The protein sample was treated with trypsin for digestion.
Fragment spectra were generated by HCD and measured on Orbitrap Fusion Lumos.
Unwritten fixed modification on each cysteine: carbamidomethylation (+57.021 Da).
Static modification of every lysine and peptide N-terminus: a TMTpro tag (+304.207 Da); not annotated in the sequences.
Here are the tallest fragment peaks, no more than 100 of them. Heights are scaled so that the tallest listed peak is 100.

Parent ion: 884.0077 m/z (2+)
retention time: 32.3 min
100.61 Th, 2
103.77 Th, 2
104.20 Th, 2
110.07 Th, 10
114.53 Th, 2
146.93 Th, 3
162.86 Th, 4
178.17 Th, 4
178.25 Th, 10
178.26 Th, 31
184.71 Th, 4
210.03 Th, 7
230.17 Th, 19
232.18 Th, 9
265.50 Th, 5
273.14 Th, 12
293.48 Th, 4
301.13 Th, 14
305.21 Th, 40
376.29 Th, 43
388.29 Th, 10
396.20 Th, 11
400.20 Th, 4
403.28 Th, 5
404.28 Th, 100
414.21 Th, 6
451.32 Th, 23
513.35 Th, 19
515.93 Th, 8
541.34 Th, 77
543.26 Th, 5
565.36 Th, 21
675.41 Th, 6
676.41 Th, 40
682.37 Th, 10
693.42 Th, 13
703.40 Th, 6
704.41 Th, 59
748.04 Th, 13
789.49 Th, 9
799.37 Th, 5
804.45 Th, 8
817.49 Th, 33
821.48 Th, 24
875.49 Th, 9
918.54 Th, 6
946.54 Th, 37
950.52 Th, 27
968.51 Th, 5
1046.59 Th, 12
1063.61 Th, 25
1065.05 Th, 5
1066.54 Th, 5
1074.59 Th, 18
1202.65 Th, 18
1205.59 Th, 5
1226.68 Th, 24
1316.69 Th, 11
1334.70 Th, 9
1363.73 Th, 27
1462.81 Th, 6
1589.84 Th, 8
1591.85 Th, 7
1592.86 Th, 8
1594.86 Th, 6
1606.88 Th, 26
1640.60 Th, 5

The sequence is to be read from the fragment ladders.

With m/z 884.0077 and charge 2+, the precursor has a neutral mass of 1766.001 Da.

y series from the C-terminal end, starting value H2O + H+ (19.018):
y1 451.32: +432.30 = K(+304.21)
y2 565.36: +114.04 = N
y3 693.42: +128.06 = Q
y4 821.48: +128.06 = Q
y5 950.52: +129.04 = E
y6 1063.61: +113.09 = L/I
y7 1226.68: +163.07 = Y
y8 1363.73: +137.05 = H
What remains between the final y ion and the whole peptide (MH+)? 403.28 = V with the terminal +304.21

We read the b series from the N-terminus, starting from a proton (1.007):
b1 404.28: +403.27 = V with the terminal +304.21
b2 541.34: +137.06 = H
b3 704.41: +163.07 = Y
b4 817.49: +113.08 = L/I
b5 946.54: +129.05 = E
b6 1074.59: +128.05 = Q
b7 1202.65: +128.06 = Q
b8 1316.69: +114.04 = N
Beyond the last b ion, up to the whole peptide (MH+, less water): 432.31 = K(+304.21)

Spectrum assigned to VHYLEQQNK (calc. 1765.997 Da). Caveat: nothing in these steps tells L from I.

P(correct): 99%
Marked peaks: 110.07 is H immonium, 273.14 is int HY-CO, 301.13 is int HY, 305.21 is tag ion, 376.29 is a1, 404.28 is b1, 414.21 is int HYL, 451.32 is y1, 513.35 is a2, 541.34 is b2, 543.26 is int HYLE, 565.36 is y2, 675.41 is y3-H2O, 676.41 is a3, 682.37 is y8^2, 693.42 is y3, 704.41 is b3, 789.49 is a4, 804.45 is y4-NH3, 817.49 is b4, 821.48 is y4, 875.49 is prec-NH3^2, 918.54 is a5, 946.54 is b5, 950.52 is y5, 1046.59 is y6-NH3, 1063.61 is y6, 1074.59 is b6, 1202.65 is b7, 1226.68 is y7, 1316.69 is b8, 1363.73 is y8